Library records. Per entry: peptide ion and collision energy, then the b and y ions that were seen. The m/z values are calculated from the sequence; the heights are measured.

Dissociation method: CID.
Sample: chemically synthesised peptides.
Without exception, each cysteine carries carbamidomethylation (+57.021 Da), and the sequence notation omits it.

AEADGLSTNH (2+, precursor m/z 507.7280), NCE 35
156.08 3 y_1
201.09 57 b_2
270.12 3 y_2
272.12 17 b_3
286.15 1 y_5^2+
371.17 18 y_3
372.17 3 y_7^2+
387.15 24 b_4
407.69 16 y_8^2+
444.17 9 b_5
458.20 91 y_4
472.21 6 y_9^2+
557.26 46 b_6
571.28 13 y_5
628.30 41 y_6
644.29 9 b_7
743.33 41 y_7
745.34 2 b_8
814.37 100 y_8
859.38 1 b_9

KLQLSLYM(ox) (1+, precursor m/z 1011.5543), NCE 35
329.12 3 y_2
370.24 2 b_3
442.20 5 y_3
483.33 10 b_4
529.23 2 y_4
570.36 13 b_5
642.32 4 y_5
683.45 52 b_6
770.38 6 y_6
846.51 100 b_7
883.46 6 y_7

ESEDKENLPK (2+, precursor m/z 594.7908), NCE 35
244.17 100 y_2
357.25 14 y_3
364.72 29 y_6^2+
422.23 43 y_7^2+
471.29 43 y_4
486.75 14 y_8^2+
530.27 100 y_9^2+
600.34 14 y_5
728.43 43 y_6
843.46 43 y_7
945.42 71 b_8

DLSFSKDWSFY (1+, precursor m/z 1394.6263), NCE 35
550.25 6 b_5
678.35 11 b_6
793.37 47 b_7
845.38 19 y_6
932.41 30 y_7
979.45 71 b_8
1066.48 45 b_9
1079.48 18 y_8
1166.52 27 y_9
1213.55 100 b_10
1279.60 61 y_10

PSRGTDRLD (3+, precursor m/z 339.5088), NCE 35
134.04 1 y_1
259.63 1 y_4^2+
307.65 4 b_6^2+
385.70 4 b_7^2+
403.23 5 y_3
416.72 4 y_7^2+
442.24 4 b_8^2+
460.23 100 y_8^2+
518.26 2 y_4

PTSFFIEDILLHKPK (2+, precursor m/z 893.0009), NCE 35
286.14 4 b_3
372.26 42 y_3
433.21 9 b_4
509.32 34 y_4
546.82 3 y_9^2+
580.28 26 b_5
603.37 4 y_10^2+
622.40 41 y_5
676.90 9 y_11^2+
693.36 27 b_6
707.37 11 b_12^2+
735.49 43 y_6
750.43 28 y_12^2+
771.42 49 b_13^2+
793.95 78 y_13^2+
819.95 11 b_14^2+
822.40 27 b_7
844.47 35 y_14^2+
848.57 85 y_7
937.43 59 b_8
963.60 73 y_8
1050.51 24 b_9
1092.64 99 y_9
1163.60 27 b_10
1205.73 76 y_10
1276.68 22 b_11
1352.79 41 y_11
1413.74 73 b_12
1499.86 8 y_12
1541.84 100 b_13
1586.89 8 y_13

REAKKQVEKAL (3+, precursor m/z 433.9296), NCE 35
132.10 12 y_1
203.14 16 y_2
286.15 9 b_2
307.19 45 b_5^2+
331.23 5 y_3
344.21 8 y_6^2+
357.19 16 b_3
371.22 30 b_6^2+
408.25 29 y_7^2+
420.76 15 b_7^2+
460.28 6 y_4
472.30 2 y_8^2+
485.28 65 b_4
507.82 8 y_9^2+
549.32 74 b_9^2+
559.34 16 y_5
584.84 100 b_10^2+
613.38 9 b_5
687.40 4 y_6
741.44 2 b_6
840.51 1 b_7
1014.63 1 y_9

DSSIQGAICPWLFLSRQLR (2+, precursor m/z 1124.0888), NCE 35
658.39 1 y_10^2+
772.48 1 y_6
830.46 1 y_13^2+
858.97 2 y_14^2+
923.00 1 y_15^2+
979.54 4 y_16^2+
1023.06 2 y_17^2+
1032.63 1 y_8
1037.03 1 b_18^2+
1066.58 100 y_18^2+
1315.76 2 y_10
1475.79 2 y_11